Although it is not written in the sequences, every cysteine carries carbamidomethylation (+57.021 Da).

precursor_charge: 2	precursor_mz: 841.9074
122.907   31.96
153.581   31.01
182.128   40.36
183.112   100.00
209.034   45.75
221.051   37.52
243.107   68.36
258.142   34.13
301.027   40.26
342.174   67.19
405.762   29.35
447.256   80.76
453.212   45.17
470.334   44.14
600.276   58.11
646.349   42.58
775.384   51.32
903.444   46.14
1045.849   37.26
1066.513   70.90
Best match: QVNQFYQEAQTAQK
Reliability: 90%
Molecular formula: C73H111N21O25
Mass error: -3.4 ppm
Share of listed intensity explained: 56%
Cleavages seen: 6 of 13
Protein: Putative Heavy metal efflux system, outer membrane lipoprotein (NITMOv2_2614, A0A0K2GEK0)
Organism: Nitrospira moscoviensis
Explained peaks:
447.256: y4
1066.513: y9
243.107: int. NQ
342.174: b3
600.276: b5-NH3
775.384: y7
903.444: y8
453.212: b4-NH3
646.349: y6
258.142: y2-NH3

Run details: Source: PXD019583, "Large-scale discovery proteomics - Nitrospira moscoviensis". Source organism: Nitrospira moscoviensis. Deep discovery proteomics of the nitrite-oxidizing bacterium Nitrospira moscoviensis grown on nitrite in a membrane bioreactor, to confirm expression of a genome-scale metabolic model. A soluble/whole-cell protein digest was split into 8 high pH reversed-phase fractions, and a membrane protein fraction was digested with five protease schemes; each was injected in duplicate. Experimental condition: run type: fraction series; strain: M-1; genome: NZ_CP011801.1; material: cells; medium: NOB mineral salts medium with nitrite; setting: membrane bioreactor, steady state; extract: soluble protein fraction, high pH reversed-phase fractionated; fraction: high pH fraction 8. Digestion enzyme: trypsin. The instrument was Q Exactive.